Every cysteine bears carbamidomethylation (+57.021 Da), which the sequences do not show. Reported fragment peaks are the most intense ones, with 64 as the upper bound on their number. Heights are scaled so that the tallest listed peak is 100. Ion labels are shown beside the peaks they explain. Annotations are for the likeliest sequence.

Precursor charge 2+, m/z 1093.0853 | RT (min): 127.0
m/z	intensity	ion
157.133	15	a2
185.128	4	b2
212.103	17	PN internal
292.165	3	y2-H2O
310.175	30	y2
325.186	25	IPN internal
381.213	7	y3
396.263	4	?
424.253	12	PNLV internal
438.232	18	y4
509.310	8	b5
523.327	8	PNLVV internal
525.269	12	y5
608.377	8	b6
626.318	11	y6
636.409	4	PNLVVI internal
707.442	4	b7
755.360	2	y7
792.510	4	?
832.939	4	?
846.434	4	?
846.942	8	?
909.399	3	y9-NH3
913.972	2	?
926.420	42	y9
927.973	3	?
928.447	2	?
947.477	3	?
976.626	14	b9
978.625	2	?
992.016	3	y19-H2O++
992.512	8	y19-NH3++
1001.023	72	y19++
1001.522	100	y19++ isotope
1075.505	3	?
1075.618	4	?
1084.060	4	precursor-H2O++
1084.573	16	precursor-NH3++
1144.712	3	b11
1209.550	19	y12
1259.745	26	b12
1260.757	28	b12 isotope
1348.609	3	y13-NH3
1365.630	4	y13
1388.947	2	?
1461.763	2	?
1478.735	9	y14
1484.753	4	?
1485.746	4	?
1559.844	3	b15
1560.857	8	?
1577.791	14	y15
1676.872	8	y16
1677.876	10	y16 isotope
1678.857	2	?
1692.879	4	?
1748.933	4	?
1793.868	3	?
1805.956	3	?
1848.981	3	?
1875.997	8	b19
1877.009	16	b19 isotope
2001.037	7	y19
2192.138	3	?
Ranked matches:
1. AIPNLVVIRPADGNETSGAYK (0.99)
Mods: none | Formula: C96H157N27O31 | Theoretical neutral mass: 2184.1539 Da | Share of listed intensity explained: 88% | Observed mass: 2184.156 Da | Order not fixed by the main ion series: A1-I2, P3-L5, P10-A11, G13-N14, Y20-K21

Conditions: Experimental condition: organism: cyanobacterial consortium (Candidatus Phormidium alkaliphilum with heterotrophic bacteria); material: cell pellet; treatment: 13C-bicarbonate (2% 13C); setting: stirred photobioreactor, 16:8 h light:dark. Protein cleavage by trypsin. Data were collected with HCD fragmentation on Q Exactive.